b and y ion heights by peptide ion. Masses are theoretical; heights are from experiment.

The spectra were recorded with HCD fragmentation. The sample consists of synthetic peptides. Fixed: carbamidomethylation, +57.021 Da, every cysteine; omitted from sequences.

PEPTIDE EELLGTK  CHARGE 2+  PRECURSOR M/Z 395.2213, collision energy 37
mz: 305.182, int: 999 y3
mz: 147.113, int: 599 y1
mz: 418.266, int: 500 y4
mz: 248.160, int: 310 y2
mz: 531.350, int: 180 y5
mz: 259.092, int: 90 b2
mz: 660.393, int: 20 y6

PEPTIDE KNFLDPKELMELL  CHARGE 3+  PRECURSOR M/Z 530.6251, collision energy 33
mz: 132.102, int: 999 y1
mz: 618.325, int: 739 b5
mz: 245.186, int: 280 y2
mz: 673.345, int: 210 b11(2+)
mz: 503.298, int: 180 b4
mz: 543.303, int: 120 b9(2+)
mz: 608.823, int: 110 b10(2+)
mz: 729.887, int: 110 b12(2+)
mz: 390.214, int: 70 b3
mz: 486.761, int: 60 b8(2+)
mz: 1085.599, int: 40 b9
mz: 731.387, int: 30 y12(2+)
mz: 972.515, int: 30 b8
mz: 422.240, int: 20 b7(2+)

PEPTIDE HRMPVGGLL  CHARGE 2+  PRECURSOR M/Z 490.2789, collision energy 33
mz: 735.372, int: 999 b7
mz: 368.190, int: 569 b7(2+)
mz: 132.102, int: 440 y1
mz: 848.456, int: 250 b8
mz: 424.732, int: 160 b8(2+)
mz: 245.186, int: 120 y2
mz: 621.329, int: 120 b5
mz: 425.208, int: 110 b3
mz: 294.167, int: 100 b2
mz: 311.168, int: 100 b5(2+)
mz: 678.350, int: 100 b6
mz: 339.679, int: 80 b6(2+)
mz: 842.492, int: 60 y8
mz: 555.350, int: 20 y6

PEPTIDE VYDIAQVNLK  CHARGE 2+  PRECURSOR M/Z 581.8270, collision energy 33
mz: 900.515, int: 999 y8
mz: 672.404, int: 849 y6
mz: 378.166, int: 639 b3
mz: 374.240, int: 400 y3
mz: 785.488, int: 370 y7
mz: 473.308, int: 330 y4
mz: 263.139, int: 290 b2
mz: 601.367, int: 240 y5
mz: 1063.578, int: 220 y9
mz: 147.113, int: 190 y1
mz: 260.197, int: 100 y2
mz: 491.250, int: 20 b4
mz: 562.287, int: 20 b5
mz: 690.346, int: 20 b6

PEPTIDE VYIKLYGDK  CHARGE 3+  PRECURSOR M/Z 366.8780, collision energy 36
mz: 482.225, int: 999 y4
mz: 319.161, int: 869 y3
mz: 595.309, int: 759 y5
mz: 147.113, int: 480 y1
mz: 723.404, int: 460 y6
mz: 262.140, int: 330 y2
mz: 263.139, int: 90 b2
mz: 836.488, int: 80 y7

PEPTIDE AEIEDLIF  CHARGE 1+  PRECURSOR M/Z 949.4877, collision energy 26
mz: 671.325, int: 999 b6
mz: 558.241, int: 779 b5
mz: 314.171, int: 230 b3
mz: 784.409, int: 180 b7
mz: 201.087, int: 110 b2
mz: 443.214, int: 90 b4
mz: 279.170, int: 60 y2

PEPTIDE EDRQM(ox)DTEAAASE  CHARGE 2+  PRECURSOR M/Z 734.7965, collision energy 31
mz: 235.092, int: 999 y2
mz: 546.717, int: 589 b9(2+)
mz: 1163.463, int: 480 b10
mz: 1234.500, int: 420 b11
mz: 511.198, int: 400 b8(2+)
mz: 148.060, int: 340 y1
mz: 1092.426, int: 320 b9
mz: 1021.389, int: 270 b8
mz: 582.235, int: 260 b10(2+)
mz: 306.130, int: 150 y3
mz: 791.299, int: 150 b6
mz: 892.346, int: 90 b7
mz: 446.677, int: 80 b7(2+)
mz: 676.272, int: 50 b5
mz: 377.167, int: 40 y4
mz: 617.754, int: 40 b11(2+)
mz: 661.270, int: 40 b12(2+)
mz: 448.204, int: 30 y5

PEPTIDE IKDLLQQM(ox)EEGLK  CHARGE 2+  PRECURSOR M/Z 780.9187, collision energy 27
mz: 1319.651, int: 999 y11
mz: 724.377, int: 819 y12(2+)
mz: 978.456, int: 809 y8
mz: 242.186, int: 589 b2
mz: 1091.540, int: 579 y9
mz: 357.213, int: 480 b3
mz: 583.381, int: 430 b5
mz: 850.398, int: 430 y7
mz: 470.297, int: 410 b4
mz: 317.218, int: 380 y3
mz: 147.113, int: 320 y1
mz: 1204.624, int: 300 y10
mz: 711.440, int: 240 b6
mz: 722.339, int: 240 y6
mz: 446.261, int: 230 y4
mz: 1414.725, int: 160 b12
mz: 575.304, int: 150 y5
mz: 1244.619, int: 140 b10
mz: 839.499, int: 120 b7
mz: 1301.641, int: 120 b11
mz: 260.197, int: 90 y2
mz: 1115.577, int: 80 b9
mz: 651.324, int: 70 b11(2+)
mz: 707.866, int: 40 b12(2+)
mz: 986.534, int: 40 b8
mz: 546.274, int: 30 y9(2+)
mz: 489.732, int: 20 y8(2+)
mz: 660.329, int: 20 y11(2+)
mz: 602.816, int: 10 y10(2+)

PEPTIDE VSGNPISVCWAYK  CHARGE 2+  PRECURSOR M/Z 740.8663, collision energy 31
mz: 1123.560, int: 999 y9
mz: 913.424, int: 809 y7
mz: 562.284, int: 390 y9(2+)
mz: 914.440, int: 320 b9
mz: 727.323, int: 310 y5
mz: 187.108, int: 290 b2
mz: 358.172, int: 270 b4
mz: 826.392, int: 200 y6
mz: 1026.508, int: 190 y8
mz: 310.176, int: 150 y2
mz: 567.293, int: 130 y4
mz: 381.213, int: 110 y3
mz: 1294.625, int: 100 y11
mz: 147.113, int: 80 y1
mz: 244.129, int: 70 b3
mz: 568.309, int: 60 b6
mz: 1381.657, int: 60 y12
mz: 455.225, int: 40 b5
mz: 1237.603, int: 30 y10
mz: 619.305, int: 10 y10(2+)
mz: 655.341, int: 10 b7

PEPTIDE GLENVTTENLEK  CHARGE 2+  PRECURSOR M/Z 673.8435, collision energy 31
mz: 834.420, int: 999 y7
mz: 733.373, int: 290 y6
mz: 171.113, int: 280 b2
mz: 1047.532, int: 250 y9
mz: 933.489, int: 200 y8
mz: 503.282, int: 140 y4
mz: 632.325, int: 120 y5
mz: 513.267, int: 110 b5
mz: 1176.574, int: 100 y10
mz: 276.155, int: 80 y2
mz: 300.155, int: 70 b3
mz: 414.198, int: 70 b4
mz: 389.239, int: 60 y3
mz: 147.113, int: 50 y1
mz: 614.314, int: 40 b6
mz: 715.362, int: 10 b7
mz: 844.405, int: 10 b8